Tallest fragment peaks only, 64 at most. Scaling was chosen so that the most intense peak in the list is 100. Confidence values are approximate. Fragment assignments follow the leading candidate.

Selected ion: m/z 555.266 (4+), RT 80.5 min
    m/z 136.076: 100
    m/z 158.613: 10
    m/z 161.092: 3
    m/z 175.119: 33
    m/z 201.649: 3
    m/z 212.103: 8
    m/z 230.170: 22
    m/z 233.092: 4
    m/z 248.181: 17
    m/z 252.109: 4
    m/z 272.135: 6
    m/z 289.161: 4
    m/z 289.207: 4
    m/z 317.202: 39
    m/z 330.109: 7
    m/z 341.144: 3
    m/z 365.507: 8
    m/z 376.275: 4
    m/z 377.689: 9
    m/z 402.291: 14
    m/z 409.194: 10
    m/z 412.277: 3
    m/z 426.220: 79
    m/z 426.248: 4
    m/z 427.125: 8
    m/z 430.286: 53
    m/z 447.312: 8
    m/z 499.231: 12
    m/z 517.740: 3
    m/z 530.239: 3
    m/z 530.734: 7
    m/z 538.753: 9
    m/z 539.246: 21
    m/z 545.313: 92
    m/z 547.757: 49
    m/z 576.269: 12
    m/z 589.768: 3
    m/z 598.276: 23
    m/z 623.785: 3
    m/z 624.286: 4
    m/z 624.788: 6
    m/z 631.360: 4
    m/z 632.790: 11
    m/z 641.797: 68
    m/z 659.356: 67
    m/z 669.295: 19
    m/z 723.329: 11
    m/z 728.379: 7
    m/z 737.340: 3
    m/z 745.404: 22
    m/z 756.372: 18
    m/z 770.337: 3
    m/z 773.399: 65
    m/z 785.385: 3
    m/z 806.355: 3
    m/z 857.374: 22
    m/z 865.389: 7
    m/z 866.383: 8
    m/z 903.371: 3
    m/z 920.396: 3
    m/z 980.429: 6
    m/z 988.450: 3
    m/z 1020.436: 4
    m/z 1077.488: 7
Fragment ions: 175.119 y1 +R, 289.161 y2 +N, 426.220 y3 +H, 377.689 y6(2+) +RGD, 499.231 y8(2+) +NE, 547.757 y9(2+) +P, 365.507 y9(3+), 641.797 y11(2+) +ST, 723.329 y12(2+) +Y, 317.202 b1 +(tmt)-S, 430.286 b2 +L, 545.313 b3 +D, 659.356 b4 +N, 773.399 b5 +N, 272.135 y2-17, 409.194 y3-17, 737.340 y6-17, 866.383 y7-17, 980.429 y8-17, 1077.488 y9-17, 538.753 y9-18(2+), 539.246 y9-17(2+), 589.768 y10-17(2+), 632.790 y11-18(2+), 412.277 b2-18, 756.372 b5-17, 289.207 a1, 402.291 a2, 631.360 a4, 745.404 a5, 212.103 internal PN, 252.109 internal HN, 341.144 internal PNE, 669.295 internal PNERGD, 136.076 Imm-Y, 230.170 whole tag
Peptide: (tmt)-SLDNNYSTPNERGDHNR [0.99]
Modified residues: a TMT 6/10/11-plex tag on the N-terminus | Formula: C87[13C]4H141N30[15N]O34 | Theoretical neutral mass: 2217.0362 Da | Intensity explained: 83% | Bonds covered: 12 of 16 | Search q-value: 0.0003 | Protein: Catenin delta-1 (CTNND1, O60716) | Organism: Homo sapiens | Precursor neutral mass: 2217.035 Da | Order not fixed by the main ion series: S7-T8, N10-E11, R12-D14

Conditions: The sample was prepared from Homo sapiens. The sample: material: lung tissue; clinical group: never-smoker lung adenocarcinoma without EGFR or ALK alteration; extract: tryptic peptides, high-pH reversed-phase fraction, global proteome; fraction: 21. The peptides come from proteins digested with trypsin. The instrument in this experiment was Q Exactive; ions were fragmented by HCD.